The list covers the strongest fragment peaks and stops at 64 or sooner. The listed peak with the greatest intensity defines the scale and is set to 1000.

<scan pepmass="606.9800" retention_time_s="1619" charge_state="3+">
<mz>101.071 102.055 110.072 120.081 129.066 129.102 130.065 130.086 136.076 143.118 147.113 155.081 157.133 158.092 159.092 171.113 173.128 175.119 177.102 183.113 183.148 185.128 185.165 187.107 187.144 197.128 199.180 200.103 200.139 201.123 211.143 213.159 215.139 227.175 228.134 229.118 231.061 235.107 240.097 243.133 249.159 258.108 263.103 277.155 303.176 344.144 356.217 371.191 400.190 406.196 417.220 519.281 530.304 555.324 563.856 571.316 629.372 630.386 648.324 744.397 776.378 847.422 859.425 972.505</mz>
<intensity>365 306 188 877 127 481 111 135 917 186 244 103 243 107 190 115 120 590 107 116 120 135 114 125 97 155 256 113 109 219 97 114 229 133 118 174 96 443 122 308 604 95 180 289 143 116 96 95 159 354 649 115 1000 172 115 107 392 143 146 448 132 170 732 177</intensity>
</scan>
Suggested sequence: YLELEQALDDVINQR
Estimated probability: 0.99
Chemical formula: C79H127N21O28 | Intensity explained: 66% | Bonds covered: 13 of 14
Ions assigned: 101.071 immonium Q, 102.055 immonium E, 136.076 immonium Y, 157.133 internal AL-CO, 158.092 y1-NH3, 175.119 y1, 185.128 internal AL, 185.165 internal VI-CO, 200.103 internal QA, 200.139 internal IN-CO, 201.123 internal LD-CO, 213.159 internal VI, 215.139 internal LE-CO, 228.134 internal IN, 229.118 internal LD, 231.061 internal DD, 240.097 internal EQ-H2O, 243.133 internal LE, 249.159 a2, 258.108 internal EQ, 277.155 b2, 303.176 y2, 344.144 internal LDD, 356.217 internal LEL, 371.191 internal LEQ, 400.190 y3-NH3, 406.196 b3, 417.220 y3, 519.281 b4, 530.304 y4, 629.372 y5, 648.324 b5, 744.397 y6, 776.378 b6, 847.422 b7, 859.425 y7, 972.505 y8

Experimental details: Protease used: trypsin. Spectra were acquired by HCD fragmentation; the instrument was Q Exactive HF.